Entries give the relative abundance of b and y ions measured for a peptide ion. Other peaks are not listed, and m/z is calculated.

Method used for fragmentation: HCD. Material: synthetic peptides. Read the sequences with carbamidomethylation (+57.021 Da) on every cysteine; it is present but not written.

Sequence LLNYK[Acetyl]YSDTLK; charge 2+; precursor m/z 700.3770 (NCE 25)
[147.11, 0.080] [y1]
[227.18, 0.500] [b2]
[260.20, 0.040] [y2]
[341.22, 0.400] [b3]
[361.24, 0.080] [y3]
[448.74, 0.020] [y7++]
[476.27, 0.180] [y4]
[504.28, 0.100] [b4]
[530.27, 0.140] [y8++]
[563.30, 0.280] [y5]
[570.78, 0.010] [b9++]
[587.29, 0.920] [y9++]
[643.83, 0.280] [y10++]
[674.39, 0.140] [b5]
[726.37, 0.720] [y6]
[837.45, 0.050] [b6]
[896.47, 0.670] [y7]
[924.48, 0.020] [b7]
[1039.51, 0.020] [b8]
[1059.54, 0.540] [y8]
[1140.56, 0.020] [b9]
[1173.58, 1.000] [y9]
[1253.64, 0.010] [b10]
[1286.66, 0.060] [y10]

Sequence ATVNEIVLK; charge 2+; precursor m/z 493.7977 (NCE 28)
[147.11, 0.220] [y1]
[173.09, 0.600] [b2]
[260.20, 0.220] [y2]
[358.22, 0.010] [y6++]
[359.27, 0.220] [y3]
[386.20, 0.020] [b4]
[407.76, 0.190] [y7++]
[458.28, 0.090] [y8++]
[472.35, 0.150] [y4]
[515.25, 0.030] [b5]
[601.39, 0.200] [y5]
[628.33, 0.010] [b6]
[715.43, 1.000] [y6]
[727.40, 0.020] [b7]
[814.50, 0.760] [y7]
[915.55, 0.070] [y8]

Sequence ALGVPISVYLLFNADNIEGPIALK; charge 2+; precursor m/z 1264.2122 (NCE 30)
[147.11, 0.110] [y1]
[185.13, 0.400] [b2]
[242.15, 1.000] [b3]
[260.20, 0.120] [y2]
[331.23, 0.250] [y3]
[341.22, 0.220] [b4]
[438.27, 0.050] [b5]
[541.37, 0.300] [y5]
[551.36, 0.040] [b6]
[598.39, 0.950] [y6]
[638.39, 0.110] [b7]
[727.43, 0.510] [y7]
[737.46, 0.050] [b8]
[840.52, 0.140] [y8]
[900.52, 0.050] [b9]
[954.56, 0.380] [y9]
[1013.60, 0.040] [b10]
[1069.59, 0.280] [y10]
[1140.63, 0.350] [y11]
[1254.67, 0.500] [y12]
[1401.74, 0.690] [y13]
[1514.82, 0.390] [y14]
[1627.91, 0.230] [y15]
[1790.97, 0.150] [y16]

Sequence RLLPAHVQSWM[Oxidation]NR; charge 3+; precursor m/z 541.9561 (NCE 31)
[175.12, 0.167] [y1]
[344.72, 1.000] [b6++]
[394.25, 0.222] [b7++]
[458.28, 0.222] [b8++]
[501.80, 0.056] [b9++]
[551.37, 0.722] [b5]
[622.28, 0.111] [y4]
[688.43, 0.333] [b6]
[709.31, 0.278] [y5]
[837.37, 0.389] [y6]
[936.44, 0.167] [y7]